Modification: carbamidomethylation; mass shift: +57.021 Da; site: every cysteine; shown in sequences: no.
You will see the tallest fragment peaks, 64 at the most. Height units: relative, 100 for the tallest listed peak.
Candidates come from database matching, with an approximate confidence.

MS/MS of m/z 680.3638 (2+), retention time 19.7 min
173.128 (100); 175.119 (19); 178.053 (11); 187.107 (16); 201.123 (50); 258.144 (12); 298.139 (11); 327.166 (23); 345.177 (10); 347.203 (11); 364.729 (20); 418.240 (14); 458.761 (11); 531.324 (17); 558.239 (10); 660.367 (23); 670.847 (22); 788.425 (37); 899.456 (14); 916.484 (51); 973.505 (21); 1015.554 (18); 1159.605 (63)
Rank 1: TVGSVQQELATAR
Reliability: 0.99
Precursor error: -1.7 ppm
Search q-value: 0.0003
Observed mass: 1358.713 Da
Peak identities: 173.128 is a2, 175.119 is y1, 187.107 is int(SV), 201.123 is b2, 258.144 is b3, 327.166 is b4-H2O, 345.177 is b4, 347.203 is y3, 418.240 is y4, 531.324 is y5, 660.367 is y6, 788.425 is y7, 899.456 is y8-NH3, 916.484 is y8, 1015.554 is y9, 1159.605 is y11

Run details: Metaproteomic analysis of biological traces recovered from historical garments to identify proteins from humans, microbes and other organisms. Thirteen textile samples were analysed. Sample details: material: biological traces on historical clothing; extract: SDS-PAGE single band, trypsin digest. Digestion: trypsin. Instrument | Orbitrap Astral.